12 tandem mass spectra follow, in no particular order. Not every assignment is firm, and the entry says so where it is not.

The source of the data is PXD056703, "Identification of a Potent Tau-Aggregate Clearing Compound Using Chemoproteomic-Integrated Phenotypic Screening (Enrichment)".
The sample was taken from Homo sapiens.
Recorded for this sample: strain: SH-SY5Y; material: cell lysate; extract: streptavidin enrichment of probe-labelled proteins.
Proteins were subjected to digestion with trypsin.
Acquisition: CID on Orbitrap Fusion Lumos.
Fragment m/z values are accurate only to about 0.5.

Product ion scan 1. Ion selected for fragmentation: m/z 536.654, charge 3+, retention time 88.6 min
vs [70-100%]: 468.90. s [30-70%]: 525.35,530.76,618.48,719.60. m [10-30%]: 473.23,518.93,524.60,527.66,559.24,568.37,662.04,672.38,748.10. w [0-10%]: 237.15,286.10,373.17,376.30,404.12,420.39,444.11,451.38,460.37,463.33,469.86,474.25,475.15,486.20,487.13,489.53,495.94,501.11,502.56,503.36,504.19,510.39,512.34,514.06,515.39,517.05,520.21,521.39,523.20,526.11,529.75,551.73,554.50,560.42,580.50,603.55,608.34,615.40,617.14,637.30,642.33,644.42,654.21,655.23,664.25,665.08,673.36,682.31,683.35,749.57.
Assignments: {"b3+": 286.10, "b4+": 373.17, "y1+": 376.30, "y6++": 468.90, "y2+": 473.23, "y2+ isotope": 474.25, "y7++": 525.35, "precursor-H2O+++": 530.76, "b5+": 559.24, "b5+ isotope": 560.42, "b10++ or y3-H2O+": 568.37, "b11++": 617.14, "y8++": 618.48, "y9++": 662.04, "b6+": 672.38, "b6+ isotope": 673.36, "y10++": 719.60, "y11++": 748.10}
Likeliest peptide: LGDSWLPRPIPK[+229.1629]
Certainty: very high, 99%
Chemical formula: C73[13C]4H123N18[15N]O18; Matched intensity: 66%; Source protein: E3 ubiquitin-protein ligase CBL (CBL, P22681); Protein positions: 586-597; Organism: Homo sapiens; Precursor neutral mass: 1606.940 Da

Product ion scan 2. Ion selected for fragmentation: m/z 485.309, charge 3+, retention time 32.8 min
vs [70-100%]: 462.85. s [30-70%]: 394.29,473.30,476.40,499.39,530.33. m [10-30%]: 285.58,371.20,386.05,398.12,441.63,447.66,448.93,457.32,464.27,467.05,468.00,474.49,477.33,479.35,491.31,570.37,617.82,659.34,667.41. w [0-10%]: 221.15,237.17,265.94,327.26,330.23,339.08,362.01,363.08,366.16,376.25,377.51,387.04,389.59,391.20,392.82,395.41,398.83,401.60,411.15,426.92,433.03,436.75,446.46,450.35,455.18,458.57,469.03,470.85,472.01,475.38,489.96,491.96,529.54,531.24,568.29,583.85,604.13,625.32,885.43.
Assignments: {"y2++": 237.17, "y1+": 376.25, "y5++": 394.29, "b5++": 398.12, "b2+": 457.32, "b6++": 462.85, "y2+": 473.30, "y2+ isotope": 474.49, "precursor-H2O+++": 479.35, "b7++": 491.31, "y7++": 499.39, "y3+": 530.33, "y3+ isotope": 531.24, "y4+": 659.34, "b4+": 667.41}
Likeliest peptide: K[+229.1629]VPLQEGPK[+229.1629]
Certainty: high, 85%
Lower-ranked matches: [+229.1629]-KVPLQEGPK[+229.1629], very low, 5%
The doubt is over which residue is modified.
Chemical formula: C61[13C]8H118N14[15N]2O17; Matched intensity: 50%; Source protein: Tyrosine-protein phosphatase non-receptor type 12 (PTPN12, Q05209); Protein positions: 440-448; Organism: Homo sapiens; Precursor neutral mass: 1452.905 Da

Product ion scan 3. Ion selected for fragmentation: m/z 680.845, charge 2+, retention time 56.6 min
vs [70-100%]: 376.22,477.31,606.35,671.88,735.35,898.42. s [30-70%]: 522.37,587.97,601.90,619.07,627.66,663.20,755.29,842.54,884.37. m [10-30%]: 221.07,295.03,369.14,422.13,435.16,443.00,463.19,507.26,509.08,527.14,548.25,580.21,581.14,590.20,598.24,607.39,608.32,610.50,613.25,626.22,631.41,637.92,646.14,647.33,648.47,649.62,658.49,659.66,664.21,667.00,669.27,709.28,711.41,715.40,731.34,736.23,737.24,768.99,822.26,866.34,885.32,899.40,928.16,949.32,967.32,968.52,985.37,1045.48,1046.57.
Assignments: {"y1+": 376.22, "a4+": 435.16, "b4+": 463.19, "y2+": 477.31, "y7++": 587.97, "a5+": 598.24, "y3+": 606.35, "y3+ isotope": 607.39, "b5-H2O+": 608.32, "b5+": 626.22, "y8++": 631.41, "precursor-H2O++": 671.88, "y4+": 735.35, "y4+ isotope": 736.23, "b6+": 755.29, "b7-H2O+": 866.34, "b7+": 884.37, "b7+ isotope": 885.32, "y5+": 898.42, "y5+ isotope": 899.40, "b8-H2O+": 967.32, "b8-H2O+ isotope": 968.52, "b8+": 985.37, "y6+": 1045.48, "y6+ isotope": 1046.57}
Likeliest peptide: VSEFYEETK[+229.1629]
Certainty: very high, 99%
Chemical formula: C59[13C]4H94N11[15N]O21; Matched intensity: 56%; Source protein: Probable bifunctional dTTP/UTP pyrophosphatase/methyltransferase protein (ASMTL, O95671); Protein positions: 141-149; Organism: Homo sapiens; Precursor neutral mass: 1359.675 Da

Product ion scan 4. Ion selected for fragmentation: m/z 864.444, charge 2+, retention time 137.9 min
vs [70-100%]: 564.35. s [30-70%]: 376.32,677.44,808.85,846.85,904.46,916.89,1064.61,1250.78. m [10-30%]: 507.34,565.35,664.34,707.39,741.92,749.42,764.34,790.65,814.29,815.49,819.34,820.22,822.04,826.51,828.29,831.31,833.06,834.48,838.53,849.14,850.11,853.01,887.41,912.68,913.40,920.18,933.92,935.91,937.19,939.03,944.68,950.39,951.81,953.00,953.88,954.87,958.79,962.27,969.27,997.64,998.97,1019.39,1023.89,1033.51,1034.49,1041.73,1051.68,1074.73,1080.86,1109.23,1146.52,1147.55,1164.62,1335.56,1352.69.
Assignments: {"y1+": 376.32, "y2+": 507.34, "y3+": 564.35, "y3+ isotope": 565.35, "b5+": 664.34, "y4+": 677.44, "y9++": 707.39, "y5+": 790.65, "y6+": 904.46, "b8-H2O+": 1033.51, "b8-NH3+": 1034.49, "y7+": 1064.61, "b9-H2O+": 1146.52, "b9+": 1164.62, "y8+": 1250.78, "b11-NH3+": 1335.56, "b11+": 1352.69}
Likeliest peptide: SLNYWC[+57.0215]NLLGMK[+229.1629]
Certainty: very high, 99%
Chemical formula: C75[13C]4H123N18[15N]O20S2; Matched intensity: 38%; Source protein: Glyoxalase domain-containing protein 4 (GLOD4, Q9HC38); Protein positions: 166-177; Organism: Homo sapiens; Precursor neutral mass: 1726.873 Da

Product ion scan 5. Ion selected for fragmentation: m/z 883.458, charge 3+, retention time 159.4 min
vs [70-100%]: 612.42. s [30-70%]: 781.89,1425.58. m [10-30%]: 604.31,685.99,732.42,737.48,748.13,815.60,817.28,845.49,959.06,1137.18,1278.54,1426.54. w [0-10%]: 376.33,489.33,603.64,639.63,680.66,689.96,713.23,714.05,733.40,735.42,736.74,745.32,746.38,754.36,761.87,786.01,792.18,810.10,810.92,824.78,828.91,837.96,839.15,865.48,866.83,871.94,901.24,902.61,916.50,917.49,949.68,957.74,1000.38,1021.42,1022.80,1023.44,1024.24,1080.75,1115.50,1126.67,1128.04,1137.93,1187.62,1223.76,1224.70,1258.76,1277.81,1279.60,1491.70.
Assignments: {"y1+": 376.33, "y2+": 489.33, "y3+": 604.31, "y9++": 612.42, "y10++": 685.99, "b11++": 713.23, "y4+": 732.42, "y4+ isotope": 733.40, "b12++": 761.87, "y5+": 845.49, "b14++": 866.83, "b15++": 902.61, "y6+": 916.50, "y6+ isotope": 917.49, "b16++": 959.06, "b8+": 1000.38, "b9+": 1115.50, "y8+": 1126.67, "b19-H2O++": 1128.04, "b19++": 1137.18, "y9+": 1223.76, "y9+ isotope": 1224.70, "b10+": 1278.54, "b10+ isotope": 1279.60, "b11+": 1425.58, "b11+ isotope": 1426.54}
Likeliest peptide: FSEAEHWLDYFPPLAIQDLK[+229.1629]
Certainty: very high, 99%
Chemical formula: C124[13C]4H183N26[15N]O34; Matched intensity: 54%; Source protein: Leucine--tRNA ligase, cytoplasmic (LARS1, Q9P2J5); Protein positions: 174-193; Organism: Homo sapiens; Precursor neutral mass: 2647.352 Da

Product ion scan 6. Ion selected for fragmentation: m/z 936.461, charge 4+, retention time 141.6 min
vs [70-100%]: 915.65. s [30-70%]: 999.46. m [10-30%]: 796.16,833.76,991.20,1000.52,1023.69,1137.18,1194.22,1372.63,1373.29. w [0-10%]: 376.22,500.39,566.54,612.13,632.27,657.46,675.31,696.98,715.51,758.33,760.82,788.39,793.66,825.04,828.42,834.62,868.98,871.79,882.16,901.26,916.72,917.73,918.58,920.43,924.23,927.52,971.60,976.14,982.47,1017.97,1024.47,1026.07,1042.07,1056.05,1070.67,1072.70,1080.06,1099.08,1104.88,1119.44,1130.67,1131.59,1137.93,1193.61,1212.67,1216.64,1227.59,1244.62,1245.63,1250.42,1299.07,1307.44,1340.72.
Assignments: {"y8++": 500.39, "y5+": 675.31, "b8++": 696.98, "y6+": 788.39, "b10++": 825.04, "b19+++": 915.65, "b12++": 917.73, "y16++ or b13++": 991.20, "y8+": 999.46, "y8+ isotope": 1000.52, "b14++": 1072.70, "y9+": 1130.67, "y9+ isotope": 1131.59, "b15++": 1137.18, "b16++": 1193.61, "y10-NH3+": 1227.59, "y10+": 1244.62, "b17++": 1250.42, "b18++": 1307.44, "y11-NH3+": 1340.72, "b19++": 1372.63}
Likeliest peptide: [+229.1629]-ADN[+0.9840]NFNK[+229.1629]EQQNAFYEILNMPNLNEEQR
Certainty: very low, 30%
Lower-ranked matches: [+229.1629]-ADNNFN[+0.9840]K[+229.1629]EQQNAFYEILNMPNLNEEQR, very low, 30%; [+229.1629]-ADNN[+0.9840]FNK[+229.1629]EQQNAFYEILNMPNLNEEQR, very low, 30%
The doubt is over which residue is modified.
Source protein: Immunoglobulin G-binding protein A (spa, P38507); Protein positions: 154-180; Organism: Staphylococcus aureus; Precursor neutral mass: 3741.815 Da

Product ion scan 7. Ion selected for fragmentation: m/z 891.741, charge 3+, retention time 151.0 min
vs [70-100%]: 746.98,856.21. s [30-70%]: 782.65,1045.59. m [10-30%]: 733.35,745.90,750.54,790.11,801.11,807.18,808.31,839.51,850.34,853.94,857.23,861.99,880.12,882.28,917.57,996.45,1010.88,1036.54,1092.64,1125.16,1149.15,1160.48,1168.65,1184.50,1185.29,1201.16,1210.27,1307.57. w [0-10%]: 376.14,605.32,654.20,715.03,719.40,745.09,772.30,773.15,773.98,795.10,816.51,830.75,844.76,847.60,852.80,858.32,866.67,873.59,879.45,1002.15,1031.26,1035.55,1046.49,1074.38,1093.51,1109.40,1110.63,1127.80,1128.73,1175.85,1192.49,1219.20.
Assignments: {"b3+": 605.32, "y6+": 654.20, "b4+": 719.40, "b10++": 746.98, "b11++": 782.65, "b12++": 839.51, "y8-H2O+": 879.45, "b14++": 917.57, "y9+": 996.45, "b15++": 1010.88, "b6+": 1045.59, "b6+ isotope": 1046.49, "b17++": 1125.16, "b7+": 1160.48, "b18++": 1168.65, "b19-H2O++": 1210.27, "b19++": 1219.20, "b8+": 1307.57}
Likeliest peptide: [+229.1629]-VYINYYDM[+15.9949]NAANVGWN[+0.9840]NSTFA
Certainty: low, 40%
Lower-ranked matches: [+229.1629]-VYINYYDM[+15.9949]NAANVGWNN[+0.9840]STFA, very low, 35%; [+229.1629]-VYINYYDM[+15.9949]NAAN[+0.9840]VGWNNSTFA, very low, 5%
The doubt is over which residue is modified.
Source protein: Macrophage migration inhibitory factor (MIF, P14174); Protein positions: 95-115; Organism: Homo sapiens; Precursor neutral mass: 2672.201 Da

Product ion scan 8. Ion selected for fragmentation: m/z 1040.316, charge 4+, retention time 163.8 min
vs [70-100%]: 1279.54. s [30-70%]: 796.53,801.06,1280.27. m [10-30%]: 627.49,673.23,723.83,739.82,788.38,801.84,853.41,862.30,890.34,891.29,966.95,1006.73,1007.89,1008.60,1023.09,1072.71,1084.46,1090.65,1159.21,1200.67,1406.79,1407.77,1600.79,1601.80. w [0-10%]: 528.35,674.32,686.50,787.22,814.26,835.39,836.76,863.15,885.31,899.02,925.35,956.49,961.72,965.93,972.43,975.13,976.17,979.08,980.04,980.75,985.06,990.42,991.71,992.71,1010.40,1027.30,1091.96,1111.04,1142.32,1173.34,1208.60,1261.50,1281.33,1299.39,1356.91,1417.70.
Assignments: {"b4+": 686.50, "y14++": 723.83, "b13++ or y7-H2O+": 796.53, "y16++": 801.06, "y7+": 814.26, "y8+": 885.31, "y9+": 956.49, "y10-NH3+": 1010.40, "y10+": 1027.30, "b20++": 1279.54, "y16+": 1600.79, "y16+ isotope": 1601.80}
Likeliest peptide: [+229.1629]-TLLEGPDPAELLLMGSYLGK[+229.1629]PGPPQPAAAPEGQDLR isolated at M+1
Certainty: high, 90%
Chemical formula: C181[13C]8H304N44[15N]2O56S; Matched intensity: 35%; Source protein: Nuclear envelope pore membrane protein POM 121 (POM121, Q96HA1); Protein positions: 124-159; Organism: Homo sapiens; Precursor neutral mass: 4157.235 Da (M+1 peak)

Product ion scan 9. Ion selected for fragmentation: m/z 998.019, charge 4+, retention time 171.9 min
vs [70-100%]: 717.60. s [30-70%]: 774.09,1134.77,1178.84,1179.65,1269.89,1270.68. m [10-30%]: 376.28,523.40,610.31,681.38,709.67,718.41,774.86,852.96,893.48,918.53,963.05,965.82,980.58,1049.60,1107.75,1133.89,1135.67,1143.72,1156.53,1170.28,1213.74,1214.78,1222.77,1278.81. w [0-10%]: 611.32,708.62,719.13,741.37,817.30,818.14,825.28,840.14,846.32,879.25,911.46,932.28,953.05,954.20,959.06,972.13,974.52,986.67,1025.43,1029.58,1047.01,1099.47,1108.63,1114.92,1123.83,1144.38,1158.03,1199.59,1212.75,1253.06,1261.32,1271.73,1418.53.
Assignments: {"y1+": 376.28, "y2+": 523.40, "y3+": 610.31, "y3+ isotope": 611.32, "y4+": 681.38, "y12++": 717.60, "y13++": 774.09, "y15++": 852.96, "y8+": 1049.60, "b21++ or y20-H2O++": 1107.75, "b23++": 1178.84, "b25-H2O++": 1269.89, "b25++": 1278.81}
Likeliest peptide: EQPGNTISAGQEDFPSVLLETAASLPSLSPLSAASFK[+229.1629]
Certainty: high, 90%
Chemical formula: C174[13C]4H283N42[15N]O60; Matched intensity: 35%; Source protein: Reticulon-4 (RTN4, Q9NQC3); Protein positions: 211-247; Organism: Homo sapiens; Precursor neutral mass: 3988.047 Da

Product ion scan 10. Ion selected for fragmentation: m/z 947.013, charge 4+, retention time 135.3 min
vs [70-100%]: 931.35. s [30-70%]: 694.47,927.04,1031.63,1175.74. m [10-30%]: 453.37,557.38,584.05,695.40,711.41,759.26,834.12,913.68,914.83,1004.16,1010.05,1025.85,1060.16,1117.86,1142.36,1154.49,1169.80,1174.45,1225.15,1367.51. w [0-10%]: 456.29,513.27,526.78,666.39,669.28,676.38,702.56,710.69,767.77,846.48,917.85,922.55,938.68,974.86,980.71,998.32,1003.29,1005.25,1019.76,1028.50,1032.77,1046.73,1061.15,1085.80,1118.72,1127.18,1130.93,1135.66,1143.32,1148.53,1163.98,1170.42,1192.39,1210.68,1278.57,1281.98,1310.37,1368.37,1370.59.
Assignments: {"b6++": 453.37, "b2+": 456.29, "b7++": 526.78, "b3+": 557.38, "b8++": 584.05, "a4+": 666.39, "b4-H2O+": 676.38, "b4+": 694.47, "b4+ isotope": 695.40, "y11++": 702.56, "y7+": 759.26, "b13++": 834.12, "y8+": 846.48, "y16++": 1003.29, "y10-H2O+": 1028.50, "y26+++": 1031.63, "y10+": 1046.73, "y17++": 1060.16, "y18++": 1117.86, "y19++": 1174.45, "b28+++": 1175.74, "y20++": 1225.15, "y21++": 1281.98, "y22++": 1310.37, "y23++": 1367.51, "b20++": 1370.59}
Likeliest peptide: [+229.1629]-IITHPNFNGNTLDNDIM[+15.9949]LIK[+229.1629]LSSPATLN[+0.9840]SR
Certainty: moderate, 80%
Precursor neutral mass: 3784.023 Da

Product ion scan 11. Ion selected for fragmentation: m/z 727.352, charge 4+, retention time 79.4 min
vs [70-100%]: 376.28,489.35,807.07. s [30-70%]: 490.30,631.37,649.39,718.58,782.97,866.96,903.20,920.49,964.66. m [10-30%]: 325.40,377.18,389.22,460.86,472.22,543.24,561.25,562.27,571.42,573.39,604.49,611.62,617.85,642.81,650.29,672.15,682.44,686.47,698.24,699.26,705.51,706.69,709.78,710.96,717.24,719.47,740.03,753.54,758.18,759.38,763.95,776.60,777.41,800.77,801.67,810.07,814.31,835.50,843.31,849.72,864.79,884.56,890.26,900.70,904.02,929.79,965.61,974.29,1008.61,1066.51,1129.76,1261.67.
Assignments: {"y3++": 325.40, "y1+": 376.28, "y1+ isotope": 377.18, "y4++": 389.22, "b5-H2O+ or y2-NH3+": 472.22, "y2+": 489.35, "b6-H2O+": 543.24, "b6+": 561.25, "b12++": 571.42, "y3-H2O+": 631.37, "y3+": 649.39, "y3+ isotope": 650.29, "y4-H2O+": 759.38, "y4+": 777.41, "y19+++": 782.97, "b9+": 814.31, "b18++": 900.70, "b19++": 964.66, "b22++": 1129.76}
Likeliest peptide: SIM[+15.9949]AAAGVPVVEGYHGEDQSDQC[+57.0215]LK[+229.1629]
Certainty: very high, 99%
Chemical formula: C120[13C]4H197N32[15N]O43S2; Matched intensity: 37%; Source protein: Methylcrotonoyl-CoA carboxylase subunit alpha, mitochondrial (MCCC1, Q96RQ3); Protein positions: 168-192; Organism: Homo sapiens; Precursor neutral mass: 2905.379 Da

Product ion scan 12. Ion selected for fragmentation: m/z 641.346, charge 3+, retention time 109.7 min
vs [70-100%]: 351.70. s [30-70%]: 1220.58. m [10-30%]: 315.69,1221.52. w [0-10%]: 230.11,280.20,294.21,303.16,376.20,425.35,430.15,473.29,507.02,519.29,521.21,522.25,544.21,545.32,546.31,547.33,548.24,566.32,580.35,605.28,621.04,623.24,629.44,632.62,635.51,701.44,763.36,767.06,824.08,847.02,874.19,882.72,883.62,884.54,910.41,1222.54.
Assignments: {"b1++": 294.21, "b2++": 351.70, "b3++": 425.35, "b4++": 507.02, "y4+": 521.21, "y4+ isotope": 522.25, "b5++": 580.35, "b7++": 701.44, "y6+": 763.36, "b9++": 824.08, "y7+": 910.41, "y9+": 1220.58, "y9+ isotope": 1221.52}
Likeliest peptide: [+229.1629]-K[+229.1629]N[+0.9840]FYFLEMNTR
Certainty: very high, 99%
Chemical formula: C83[13C]8H138N18[15N]2O23S; Matched intensity: 73%; Source protein: Propionyl-CoA carboxylase alpha chain, mitochondrial (PCCA, P05165); Protein positions: 343-353; Organism: Homo sapiens; Precursor neutral mass: 1921.016 Da